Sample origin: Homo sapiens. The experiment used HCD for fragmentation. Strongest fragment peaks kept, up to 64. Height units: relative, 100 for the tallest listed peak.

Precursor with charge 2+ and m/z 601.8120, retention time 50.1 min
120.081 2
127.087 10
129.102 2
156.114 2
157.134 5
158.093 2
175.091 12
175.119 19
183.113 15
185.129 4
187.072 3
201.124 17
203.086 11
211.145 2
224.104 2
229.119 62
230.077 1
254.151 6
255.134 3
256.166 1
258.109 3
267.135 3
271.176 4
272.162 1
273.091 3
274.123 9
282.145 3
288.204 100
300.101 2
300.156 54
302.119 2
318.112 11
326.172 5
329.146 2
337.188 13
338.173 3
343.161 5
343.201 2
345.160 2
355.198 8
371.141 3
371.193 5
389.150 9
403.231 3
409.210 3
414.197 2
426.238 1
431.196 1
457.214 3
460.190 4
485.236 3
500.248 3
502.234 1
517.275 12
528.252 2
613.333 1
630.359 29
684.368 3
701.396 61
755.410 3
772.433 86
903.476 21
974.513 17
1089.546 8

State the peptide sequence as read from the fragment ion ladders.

The neutral mass is 1201.609 Da for the 2+ precursor at m/z 601.8120.

Starting from water plus a proton (19.018), the y series reads from the C-terminus:
y1 175.119: +156.101 = R
y2 288.204: +113.085 = L/I
y3 403.231: +115.027 = D
y4 517.275: +114.044 = N
y5 630.359: +113.084 = L/I
y6 701.396: +71.037 = A
y7 772.433: +71.037 = A
y8 903.476: +131.043 = M
y9 974.513: +71.037 = A
y10 1089.546: +115.033 = D
What remains between the final y ion and the whole peptide (MH+)? 113.07 = L/I

Reading the b ions from the N-terminus, with a proton (1.007) as the start:
b2 229.119: +228.112 = a gap that may be D + L/I, or E + V, or M + P (this step gives no order)
b3 300.156: +71.037 = A
b4 431.196: +131.040 = M
b5 502.234: +71.038 = A

Matched peptide: LDAMAALNDIR. Calculated mass: 1201.613 Da. The steps do not tell L from I, so the letters chosen there are not shown by the ladders.

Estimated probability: 99%
Fragment ions: [(175.119, "y1+ +R"), (288.204, "y2+ +I"), (403.231, "y3+ +D"), (517.275, "y4+ +N"), (630.359, "y5+ +L"), (701.396, "y6+ +A"), (772.433, "y7+ +A"), (903.476, "y8+ +M"), (974.513, "y9+ +A"), (1089.546, "y10+ +D"), (229.119, "b2+ +LD"), (300.156, "b3+ +A"), (431.196, "b4+ +M"), (502.234, "b5+ +A"), (158.093, "y1-NH3+"), (271.176, "y2-NH3+"), (500.248, "y4-NH3+"), (613.333, "y5-NH3+"), (684.368, "y6-NH3+"), (755.410, "y7-NH3+"), (282.145, "b3-H2O+"), (201.124, "a2+"), (272.162, "a3+"), (157.134, "internal-AL-CO"), (175.091, "internal-AM-CO"), (185.129, "internal-AL"), (187.072, "internal-DA"), (203.086, "internal-AM"), (230.077, "internal-ND"), (256.166, "internal-AAL"), (274.123, "internal-AMA"), (318.112, "internal-DAM"), (343.161, "internal-LND"), (345.160, "internal-AMAA"), (389.150, "internal-DAMA"), (414.197, "internal-ALND")]